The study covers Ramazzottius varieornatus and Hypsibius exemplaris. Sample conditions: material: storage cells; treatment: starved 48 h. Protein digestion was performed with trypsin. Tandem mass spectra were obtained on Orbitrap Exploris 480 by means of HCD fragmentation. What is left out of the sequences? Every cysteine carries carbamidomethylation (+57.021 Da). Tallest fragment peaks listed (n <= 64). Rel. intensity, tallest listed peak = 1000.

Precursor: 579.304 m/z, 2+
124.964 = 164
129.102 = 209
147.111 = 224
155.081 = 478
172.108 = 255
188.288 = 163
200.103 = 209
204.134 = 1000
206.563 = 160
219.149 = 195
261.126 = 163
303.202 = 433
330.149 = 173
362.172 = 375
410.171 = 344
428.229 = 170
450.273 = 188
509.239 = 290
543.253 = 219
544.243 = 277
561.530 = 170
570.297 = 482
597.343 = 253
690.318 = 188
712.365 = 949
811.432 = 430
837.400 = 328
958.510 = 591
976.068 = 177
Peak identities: 204.134 -> y2, 712.365 -> y6, 958.510 -> y8, 570.297 -> p-H2O++, 303.202 -> y3, 811.432 -> y7, 362.172 -> FVD internal, 410.171 -> DFF internal, 837.400 -> b7-H2O, 509.239 -> FVDF internal, 544.243 -> b5-NH3, 172.108 -> a2, 597.343 -> y5, 147.111 -> y1, 543.253 -> b5-H2O, 200.103 -> b2, 129.102 -> y1-H2O, 690.318 -> b6-H2O, 450.273 -> y4, 330.149 -> b3-NH3, 428.229 -> b4-H2O
Potential peptides: {"QAFVDFFVGK": 0.99}
Chemical formula: C57H80N12O14 | Taxon: Ramazzottius varieornatus | Observed mass: 1156.593 Da